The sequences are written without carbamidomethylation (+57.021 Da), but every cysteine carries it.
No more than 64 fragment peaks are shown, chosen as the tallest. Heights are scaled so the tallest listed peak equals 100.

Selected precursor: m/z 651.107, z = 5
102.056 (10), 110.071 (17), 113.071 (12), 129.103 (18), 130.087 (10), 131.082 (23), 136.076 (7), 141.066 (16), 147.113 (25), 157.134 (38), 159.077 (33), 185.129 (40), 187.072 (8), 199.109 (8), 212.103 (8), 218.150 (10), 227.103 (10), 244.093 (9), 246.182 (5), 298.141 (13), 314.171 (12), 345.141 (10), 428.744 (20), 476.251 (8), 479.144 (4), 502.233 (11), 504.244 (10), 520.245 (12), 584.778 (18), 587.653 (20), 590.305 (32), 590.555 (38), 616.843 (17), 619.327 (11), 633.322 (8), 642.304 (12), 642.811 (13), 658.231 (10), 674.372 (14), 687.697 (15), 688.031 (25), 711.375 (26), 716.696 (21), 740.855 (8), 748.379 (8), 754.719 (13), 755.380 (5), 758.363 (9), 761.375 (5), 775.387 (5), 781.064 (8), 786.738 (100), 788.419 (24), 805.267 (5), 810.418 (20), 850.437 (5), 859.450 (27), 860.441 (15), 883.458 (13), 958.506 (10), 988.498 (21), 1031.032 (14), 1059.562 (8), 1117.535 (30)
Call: GTADSDEM[Oxidation]APEAPQHTHIDVHIHQESALAK
Certainty: fairly confident
Molecular formula: C136H211N41O50S
Bond coverage: 10 of 29
Species: Homo sapiens
Precursor neutral mass: 3250.499 Da
Order not fixed by the main ion series: G1-T2, A3-D4, S5-M8, P10-E11, P13-D19, V20-I22, H23-L28
Assigned peaks:
mz,ion
786.738,y21+++
159.077,b2
711.375,y19+++
688.031,y18+++ M+1
147.113,y1
131.082,a2
810.418,y22+++
129.103,y1-H2O
616.843,y11++
110.071,imm. H
141.066,b2-H2O
687.697,y18+++
1031.032,y18++
883.458,y8
298.141,internal APE
130.087,y1-NH3
102.056,imm. E
218.150,y2
345.141,b4
658.231,b7-H2O
212.103,b3-H2O
805.267,b8-H2O
479.144,internal SDEM[Oxidation]

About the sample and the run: The origin of the sample is Homo sapiens. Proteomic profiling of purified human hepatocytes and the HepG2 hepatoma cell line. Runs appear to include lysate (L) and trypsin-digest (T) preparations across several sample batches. The sample: method: Q Exactive, LC-MS/MS. Peptides were generated by digestion with trypsin. These are HCD spectra.